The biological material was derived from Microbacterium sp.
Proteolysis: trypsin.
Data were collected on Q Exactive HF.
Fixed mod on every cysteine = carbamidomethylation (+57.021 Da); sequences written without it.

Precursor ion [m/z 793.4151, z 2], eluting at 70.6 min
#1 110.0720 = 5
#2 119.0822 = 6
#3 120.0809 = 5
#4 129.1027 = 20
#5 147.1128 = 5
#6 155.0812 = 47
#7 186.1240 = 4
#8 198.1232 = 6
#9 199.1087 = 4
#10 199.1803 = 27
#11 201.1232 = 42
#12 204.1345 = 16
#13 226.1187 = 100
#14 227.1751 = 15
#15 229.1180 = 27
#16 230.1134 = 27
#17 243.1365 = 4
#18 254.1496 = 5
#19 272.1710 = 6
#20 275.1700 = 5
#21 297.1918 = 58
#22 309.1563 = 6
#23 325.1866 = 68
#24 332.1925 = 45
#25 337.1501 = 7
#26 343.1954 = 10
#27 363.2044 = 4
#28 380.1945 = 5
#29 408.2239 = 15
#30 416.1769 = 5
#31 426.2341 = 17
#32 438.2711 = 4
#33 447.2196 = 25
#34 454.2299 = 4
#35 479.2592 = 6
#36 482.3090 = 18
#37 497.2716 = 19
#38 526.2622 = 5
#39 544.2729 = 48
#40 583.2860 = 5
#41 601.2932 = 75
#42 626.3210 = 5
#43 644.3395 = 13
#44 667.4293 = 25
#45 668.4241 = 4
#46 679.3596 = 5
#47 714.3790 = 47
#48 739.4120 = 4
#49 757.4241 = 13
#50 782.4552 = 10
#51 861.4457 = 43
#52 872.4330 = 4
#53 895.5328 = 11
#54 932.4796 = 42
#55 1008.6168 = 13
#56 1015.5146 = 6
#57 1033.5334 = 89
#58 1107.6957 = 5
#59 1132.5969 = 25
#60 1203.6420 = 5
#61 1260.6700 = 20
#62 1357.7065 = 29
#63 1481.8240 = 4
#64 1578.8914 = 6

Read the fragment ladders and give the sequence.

In neutral form, the 2+ precursor at m/z 793.4151 has a mass of 1584.816 Da.

Stepping through the y ions from the C-terminus, beginning from water plus a proton (19.018):
y1 147.1128: +128.0950 = K
y2 204.1345: +57.0217 = G
y3 275.1700: +71.0355 = A
y4 332.1925: +57.0225 = G
y5 447.2196: +115.0271 = a mass that would fit D
y6 544.2729: +97.0533 = P
y7 601.2932: +57.0203 = G
y8 714.3790: +113.0858 = L/I
y9 861.4457: +147.0667 = F
y10 932.4796: +71.0339 = A
y11 1033.5334: +101.0538 = T
y12 1132.5969: +99.0635 = V
y13 1203.6420: +71.0451 = A
y15 1357.7065: +154.0645 = a gap that could be G + P
MH+ minus the last y ion: 228.12 = a gap that could be D + L/I, or E + V

From the N-terminus, the b series, with one proton (1.007) as its origin:
b2 229.1180: +228.1107 = a gap that could be D + L/I, or E + V, or M + P
b ion 454.2299: +225.1119 = a gap that could be P + Q

That gives [228.1107 Da][154.0645 Da]AVTAFLGP[115.0271 Da]GAGK; these steps do not settle the rest. L stands for leucine or isoleucine, which have the same mass.

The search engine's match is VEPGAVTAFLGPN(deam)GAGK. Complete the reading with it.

- VE: calculated 228.111, observed 228.1107
- PG: calculated 154.074, observed 154.0645
- N(deam): calculated 115.027, observed 115.0271
The whole peptide comes to 1584.815 Da, against 1584.816 measured.

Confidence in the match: 0.99
What each peak is:
ion	m/z
internal-PGA	226.1187
y11	1033.5334
y7	601.2932
internal-PGAV	325.1866
y6	544.2729
y8	714.3790
internal-PG	155.0812
y4	332.1925
y9	861.4457
a2	201.1232
y10	932.4796
y15	1357.7065
b2	229.1180
y12	1132.5969
y5	447.2196
y1-18	129.1027
internal-PGAVTA	497.2716
a5	426.2341
y2	204.1345
internal-AVTA	343.1954
y11-18	1015.5146
y1	147.1128
y3	275.1700
y13	1203.6420
Imm-F	120.0809
y15^2	679.3596
y2-18	186.1240
b5	454.2299